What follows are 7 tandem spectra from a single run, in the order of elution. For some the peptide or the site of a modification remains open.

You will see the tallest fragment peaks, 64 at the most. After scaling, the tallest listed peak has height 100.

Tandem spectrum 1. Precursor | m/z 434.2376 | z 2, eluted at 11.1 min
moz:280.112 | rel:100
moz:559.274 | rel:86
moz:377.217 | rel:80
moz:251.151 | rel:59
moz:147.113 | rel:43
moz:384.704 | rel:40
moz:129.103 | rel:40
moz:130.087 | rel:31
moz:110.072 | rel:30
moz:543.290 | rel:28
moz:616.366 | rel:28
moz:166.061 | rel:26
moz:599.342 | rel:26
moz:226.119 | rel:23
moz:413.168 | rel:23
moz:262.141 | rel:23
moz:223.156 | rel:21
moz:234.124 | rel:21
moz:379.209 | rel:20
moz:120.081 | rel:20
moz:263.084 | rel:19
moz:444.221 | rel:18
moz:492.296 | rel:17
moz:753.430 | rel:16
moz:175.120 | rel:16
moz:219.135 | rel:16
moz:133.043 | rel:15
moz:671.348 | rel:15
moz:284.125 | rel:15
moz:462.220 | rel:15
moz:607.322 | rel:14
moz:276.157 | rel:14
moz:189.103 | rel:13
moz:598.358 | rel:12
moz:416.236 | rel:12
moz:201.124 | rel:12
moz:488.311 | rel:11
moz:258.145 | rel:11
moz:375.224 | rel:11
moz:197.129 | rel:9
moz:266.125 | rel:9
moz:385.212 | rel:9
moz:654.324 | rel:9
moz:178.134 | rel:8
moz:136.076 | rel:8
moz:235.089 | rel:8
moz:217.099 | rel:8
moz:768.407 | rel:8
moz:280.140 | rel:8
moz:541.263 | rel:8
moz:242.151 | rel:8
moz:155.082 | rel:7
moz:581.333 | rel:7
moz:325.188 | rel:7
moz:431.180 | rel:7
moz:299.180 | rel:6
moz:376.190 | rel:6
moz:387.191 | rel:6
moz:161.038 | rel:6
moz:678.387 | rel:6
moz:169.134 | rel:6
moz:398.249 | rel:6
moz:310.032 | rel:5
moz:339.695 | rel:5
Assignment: VPQVGPDR
Chance of being right: 90%
Runners-up: nothing close
What each peak is: y7++ (384.704), y5 (543.290), y4 (444.221), y1 (175.120), y6 (671.348), b2 (197.129), y6-NH3 (654.324), y7 (768.407), b3 (325.188), y7-NH3++ (376.190), a2 (169.134)

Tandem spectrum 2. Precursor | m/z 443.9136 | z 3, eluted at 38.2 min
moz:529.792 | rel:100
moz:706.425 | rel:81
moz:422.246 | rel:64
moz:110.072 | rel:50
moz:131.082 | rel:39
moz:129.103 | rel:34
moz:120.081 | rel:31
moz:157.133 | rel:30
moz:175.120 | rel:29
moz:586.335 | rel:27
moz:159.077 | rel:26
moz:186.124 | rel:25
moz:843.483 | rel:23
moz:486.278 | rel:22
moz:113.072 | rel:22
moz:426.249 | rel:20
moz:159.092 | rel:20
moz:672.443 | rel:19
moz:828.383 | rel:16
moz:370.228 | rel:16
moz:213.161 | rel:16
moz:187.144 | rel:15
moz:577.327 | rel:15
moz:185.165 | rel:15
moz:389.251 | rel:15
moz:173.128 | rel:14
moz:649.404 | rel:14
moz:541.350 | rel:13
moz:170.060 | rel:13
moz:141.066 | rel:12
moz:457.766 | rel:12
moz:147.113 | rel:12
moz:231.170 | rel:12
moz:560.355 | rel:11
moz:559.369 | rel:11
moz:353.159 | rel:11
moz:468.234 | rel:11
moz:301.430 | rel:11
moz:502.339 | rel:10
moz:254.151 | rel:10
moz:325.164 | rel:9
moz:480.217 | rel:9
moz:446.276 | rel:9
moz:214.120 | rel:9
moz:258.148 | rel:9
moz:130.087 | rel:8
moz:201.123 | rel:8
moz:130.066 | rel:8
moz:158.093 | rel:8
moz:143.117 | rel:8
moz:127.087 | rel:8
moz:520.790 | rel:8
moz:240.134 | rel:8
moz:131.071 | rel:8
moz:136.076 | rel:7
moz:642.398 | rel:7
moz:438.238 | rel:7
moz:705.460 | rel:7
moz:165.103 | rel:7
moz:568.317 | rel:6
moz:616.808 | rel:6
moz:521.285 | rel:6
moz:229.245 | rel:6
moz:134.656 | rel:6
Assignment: GTLSGAHGFLITR
Chance of being right: 99%
Runners-up: nothing close
What each peak is: y10++ (529.792), y6 (706.425), y7++ (422.246), H immonium (110.072), a2 (131.082), F immonium (120.081), y1 (175.120), y11++ (586.335), b2 (159.077), y3-H2O++ (186.124), y7 (843.483), y9++ (486.278), y11-H2O++ (577.327), y3 (389.251), internal-LS-CO (173.128), y5 (649.404), b2-H2O (141.066), y8++ (457.766), internal-SGAH (353.159), y4 (502.339), b3-H2O (254.151), internal-LSG (258.148), internal-LS (201.123), y1-NH3 (158.093), y10-H2O++ (520.790), internal-LSG-H2O (240.134), prec-NH3+++ (438.238)

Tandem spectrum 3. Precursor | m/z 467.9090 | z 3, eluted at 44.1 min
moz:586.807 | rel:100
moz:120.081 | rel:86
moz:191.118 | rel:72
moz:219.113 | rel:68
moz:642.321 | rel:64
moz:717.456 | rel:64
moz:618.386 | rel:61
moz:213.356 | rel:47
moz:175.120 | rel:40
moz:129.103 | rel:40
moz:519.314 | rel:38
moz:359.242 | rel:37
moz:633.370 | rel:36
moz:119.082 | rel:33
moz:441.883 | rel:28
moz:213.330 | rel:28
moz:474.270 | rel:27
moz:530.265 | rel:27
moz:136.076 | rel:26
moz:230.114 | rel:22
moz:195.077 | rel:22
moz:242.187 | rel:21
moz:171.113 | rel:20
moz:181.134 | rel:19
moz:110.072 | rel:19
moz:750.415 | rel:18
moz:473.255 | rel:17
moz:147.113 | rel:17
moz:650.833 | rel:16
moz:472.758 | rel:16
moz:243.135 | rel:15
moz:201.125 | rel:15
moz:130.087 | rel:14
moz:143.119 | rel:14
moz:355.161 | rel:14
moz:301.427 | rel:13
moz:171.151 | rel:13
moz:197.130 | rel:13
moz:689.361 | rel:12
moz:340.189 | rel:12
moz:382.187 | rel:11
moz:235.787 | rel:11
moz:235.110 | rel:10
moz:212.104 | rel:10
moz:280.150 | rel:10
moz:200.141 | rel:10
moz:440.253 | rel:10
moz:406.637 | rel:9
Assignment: TQIDH[Carbamidomethyl]YIDIAR
Chance of being right: 70%
Runners-up: TQID[Carbamidomethyl]HYIDIAR (5%); other (25%)
The fragments leave the site open.
What each peak is (top candidate): y9++ (586.807), y10-NH3++ (642.321), y1 (175.120), y3 (359.242), y4 (474.270), y8++ (530.265), Y immonium (136.076), b2 (230.114), H immonium (110.072), y6 (750.415), y10++ (650.833), y7++ (472.758), b2-H2O (212.104)

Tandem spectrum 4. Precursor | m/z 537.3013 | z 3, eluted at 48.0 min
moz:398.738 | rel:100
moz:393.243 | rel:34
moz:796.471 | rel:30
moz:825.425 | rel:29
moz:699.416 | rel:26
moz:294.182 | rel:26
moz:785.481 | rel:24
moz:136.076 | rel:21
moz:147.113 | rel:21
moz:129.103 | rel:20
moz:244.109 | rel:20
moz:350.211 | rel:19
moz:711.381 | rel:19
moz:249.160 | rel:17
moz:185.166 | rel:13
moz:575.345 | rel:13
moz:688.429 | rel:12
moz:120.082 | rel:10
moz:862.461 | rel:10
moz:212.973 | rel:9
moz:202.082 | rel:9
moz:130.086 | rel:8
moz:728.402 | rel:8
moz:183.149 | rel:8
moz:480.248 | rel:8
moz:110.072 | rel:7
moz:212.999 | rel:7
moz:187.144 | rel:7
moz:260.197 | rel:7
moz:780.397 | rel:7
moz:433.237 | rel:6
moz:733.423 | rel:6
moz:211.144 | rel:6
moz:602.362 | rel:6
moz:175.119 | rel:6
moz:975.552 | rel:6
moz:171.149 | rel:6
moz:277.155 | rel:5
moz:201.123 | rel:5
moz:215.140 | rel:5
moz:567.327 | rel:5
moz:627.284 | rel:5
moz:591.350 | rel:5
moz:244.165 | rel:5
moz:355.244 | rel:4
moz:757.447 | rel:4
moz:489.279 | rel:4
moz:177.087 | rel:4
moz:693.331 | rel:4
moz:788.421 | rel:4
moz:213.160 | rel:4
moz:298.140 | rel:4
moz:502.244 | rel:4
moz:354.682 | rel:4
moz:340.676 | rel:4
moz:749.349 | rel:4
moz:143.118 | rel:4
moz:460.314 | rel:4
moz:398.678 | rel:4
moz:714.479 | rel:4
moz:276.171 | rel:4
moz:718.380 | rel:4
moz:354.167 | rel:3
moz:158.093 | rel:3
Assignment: VVRPDSGNPLDTVLK
Chance of being right: 99%
Runners-up: nothing close
What each peak is: y7++ (393.243), b8 (825.425), y7 (785.481), y1 (147.113), y1-H2O (129.103), b7 (711.381), y5 (575.345), y6 (688.429), y1-NH3 (130.086), y2 (260.197), a2 (171.149), b5 (567.327), b3 (355.244), y4 (460.314)

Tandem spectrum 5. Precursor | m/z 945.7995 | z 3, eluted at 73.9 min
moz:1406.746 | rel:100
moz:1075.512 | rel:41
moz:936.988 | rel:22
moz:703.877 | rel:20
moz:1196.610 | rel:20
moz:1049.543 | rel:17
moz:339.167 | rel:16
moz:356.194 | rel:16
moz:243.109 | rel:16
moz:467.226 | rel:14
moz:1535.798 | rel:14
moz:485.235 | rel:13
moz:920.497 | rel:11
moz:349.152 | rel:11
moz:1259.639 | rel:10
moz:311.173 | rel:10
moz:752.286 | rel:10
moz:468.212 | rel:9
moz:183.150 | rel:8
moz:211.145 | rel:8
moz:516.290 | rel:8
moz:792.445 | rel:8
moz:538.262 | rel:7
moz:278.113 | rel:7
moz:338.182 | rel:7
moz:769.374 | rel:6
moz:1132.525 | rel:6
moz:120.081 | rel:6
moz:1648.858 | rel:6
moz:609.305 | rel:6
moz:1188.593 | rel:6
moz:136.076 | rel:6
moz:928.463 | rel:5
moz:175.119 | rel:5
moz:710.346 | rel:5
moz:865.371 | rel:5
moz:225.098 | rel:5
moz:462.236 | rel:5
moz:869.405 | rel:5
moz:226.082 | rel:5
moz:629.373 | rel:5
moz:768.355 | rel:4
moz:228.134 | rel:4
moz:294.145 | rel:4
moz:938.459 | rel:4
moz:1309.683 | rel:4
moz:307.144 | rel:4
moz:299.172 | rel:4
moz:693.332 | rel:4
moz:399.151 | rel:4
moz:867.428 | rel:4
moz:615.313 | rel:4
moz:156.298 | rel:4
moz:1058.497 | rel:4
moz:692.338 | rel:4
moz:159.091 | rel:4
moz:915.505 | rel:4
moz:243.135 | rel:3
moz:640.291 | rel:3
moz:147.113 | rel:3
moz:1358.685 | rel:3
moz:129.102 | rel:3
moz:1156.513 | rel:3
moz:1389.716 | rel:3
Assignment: YNALFTPD[Carbamidomethyl]ELQQVALPLLSNEDC[Carbamidomethyl]K
Chance of being right: 40%
Runners-up: YNALFTPDE[Carbamidomethyl]LQQVALPLLSNEDC[Carbamidomethyl]K (35%); other (25%)
The fragments leave the site open.
What each peak is (top candidate): y9 (1075.512), internal-QQV (356.194), b3 (349.152), y11 (1259.639), y6 (752.286), y9++ (538.262), b2 (278.113), F immonium (120.081), b5 (609.305), y10 (1188.593), Y immonium (136.076), b6 (710.346), y7 (865.371), b4 (462.236), internal-PD[Carbamidomethyl]ELQQ (768.355), y2 (307.144), internal-NAL (299.172), b6-NH3 (693.332), internal-PD[Carbamidomethyl]E (399.151), y9-NH3 (1058.497), b6-H2O (692.338), internal-PD[Carbamidomethyl]ELQ (640.291), y1 (147.113), y12 (1358.685), y1-H2O (129.102)

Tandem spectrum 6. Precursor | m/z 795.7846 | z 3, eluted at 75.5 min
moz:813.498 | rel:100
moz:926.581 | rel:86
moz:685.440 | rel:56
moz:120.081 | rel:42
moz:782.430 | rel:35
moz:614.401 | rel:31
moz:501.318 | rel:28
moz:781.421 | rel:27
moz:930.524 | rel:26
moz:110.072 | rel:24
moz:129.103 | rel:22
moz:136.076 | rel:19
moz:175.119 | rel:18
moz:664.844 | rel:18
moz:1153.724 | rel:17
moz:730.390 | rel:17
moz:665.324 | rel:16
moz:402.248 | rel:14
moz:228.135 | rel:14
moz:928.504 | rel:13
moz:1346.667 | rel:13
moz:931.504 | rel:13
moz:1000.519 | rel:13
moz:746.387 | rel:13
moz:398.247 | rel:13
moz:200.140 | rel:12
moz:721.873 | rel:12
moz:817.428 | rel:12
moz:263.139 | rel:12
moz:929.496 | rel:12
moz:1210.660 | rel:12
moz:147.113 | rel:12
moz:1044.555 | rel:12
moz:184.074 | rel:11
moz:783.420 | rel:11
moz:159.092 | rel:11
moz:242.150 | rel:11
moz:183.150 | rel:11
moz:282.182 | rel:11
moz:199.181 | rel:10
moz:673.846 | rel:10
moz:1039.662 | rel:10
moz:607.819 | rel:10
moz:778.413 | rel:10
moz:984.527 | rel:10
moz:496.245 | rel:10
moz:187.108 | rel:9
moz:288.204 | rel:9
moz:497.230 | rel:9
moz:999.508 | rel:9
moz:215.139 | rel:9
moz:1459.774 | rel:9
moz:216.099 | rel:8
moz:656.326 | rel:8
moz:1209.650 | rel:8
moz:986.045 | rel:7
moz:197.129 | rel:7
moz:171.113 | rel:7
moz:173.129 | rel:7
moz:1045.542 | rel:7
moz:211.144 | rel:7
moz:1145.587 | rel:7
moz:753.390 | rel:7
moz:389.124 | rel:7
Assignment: GGPGVQHIALNTSNIIQAIVNLR
Chance of being right: 99%
Runners-up: nothing close
What each peak is: y7 (813.498), y8 (926.581), y6 (685.440), y5 (614.401), y4 (501.318), b10 (930.524), H immonium (110.072), y1 (175.119), b14-H2O++ (664.844), y10 (1153.724), b15++ (730.390), b14-NH3++ (665.324), y3 (402.248), internal-VQ (228.135), b14 (1346.667), b8 (746.387), internal-VQ-CO (200.140), b15-NH3++ (721.873), b9 (817.428), b11 (1044.555), internal-IQ (242.150), b14++ (673.846), y9 (1039.662), b13-H2O++ (607.819), b16-NH3++ (778.413), b6 (496.245), y2 (288.204), b15 (1459.774), internal-NT (216.099), b12 (1145.587)

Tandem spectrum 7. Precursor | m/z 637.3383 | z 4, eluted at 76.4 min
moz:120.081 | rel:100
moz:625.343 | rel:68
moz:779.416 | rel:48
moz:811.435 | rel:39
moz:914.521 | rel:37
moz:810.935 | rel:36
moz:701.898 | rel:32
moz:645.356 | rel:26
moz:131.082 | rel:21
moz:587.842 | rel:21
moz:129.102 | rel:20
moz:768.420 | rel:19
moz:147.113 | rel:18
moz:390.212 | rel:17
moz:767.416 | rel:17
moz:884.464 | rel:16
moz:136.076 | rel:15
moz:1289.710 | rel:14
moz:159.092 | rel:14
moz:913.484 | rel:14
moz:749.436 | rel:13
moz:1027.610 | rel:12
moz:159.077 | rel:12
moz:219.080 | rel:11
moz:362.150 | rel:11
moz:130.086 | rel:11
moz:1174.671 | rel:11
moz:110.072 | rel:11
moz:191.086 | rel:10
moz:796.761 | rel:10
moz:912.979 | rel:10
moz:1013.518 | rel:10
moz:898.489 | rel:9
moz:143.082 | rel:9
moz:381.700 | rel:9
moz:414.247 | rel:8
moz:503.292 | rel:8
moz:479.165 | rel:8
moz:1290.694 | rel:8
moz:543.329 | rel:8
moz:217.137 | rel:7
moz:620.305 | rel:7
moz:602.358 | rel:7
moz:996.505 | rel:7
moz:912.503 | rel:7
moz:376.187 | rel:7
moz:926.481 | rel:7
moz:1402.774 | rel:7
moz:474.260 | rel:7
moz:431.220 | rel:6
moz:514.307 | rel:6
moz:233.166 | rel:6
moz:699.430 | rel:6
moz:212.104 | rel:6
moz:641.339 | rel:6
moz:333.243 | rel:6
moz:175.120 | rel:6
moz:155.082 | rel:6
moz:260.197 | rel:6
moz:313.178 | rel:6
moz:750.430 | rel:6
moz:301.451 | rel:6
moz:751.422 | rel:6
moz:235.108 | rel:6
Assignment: SAVRPNPGFSMLDFLSQRPWLK
Chance of being right: 99%
Runners-up: nothing close
What each peak is: F immonium (120.081), b6 (625.343), b8 (779.416), y13++ isotope (811.435), y7 (914.521), y13++ (810.935), y11++ (701.898), y10++ (645.356), a2 (131.082), y9++ (587.842), y1-H2O (129.102), y1 (147.113), b8++ (390.212), y12++ (767.416), y14++ (884.464), y10 (1289.710), W immonium (159.092), y15++ isotope (913.484), y8 (1027.610), b2 (159.077), internal-SM (219.080), y1-NH3 (130.086), y9 (1174.671), internal-SM-CO (191.086), y20+++ (796.761), y15++ (912.979), b10 (1013.518), a9 (898.489), b8-NH3++ (381.700), b4 (414.247), y4 (543.329), internal-LDF (376.187), b9 (926.481), y11 (1402.774), y8++ (514.307), y5 (699.430), internal-PN (212.104), y16+++ (641.339), internal-PG (155.082), y2 (260.197), b6++ (313.178), a8 (751.422), internal-FS (235.108)

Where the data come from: Species of origin: Danio rerio. Experimental condition: material: gastrointestinal tract. Proteins were proteolysed with trypsin. Run on Q Exactive HF, fragmented with HCD.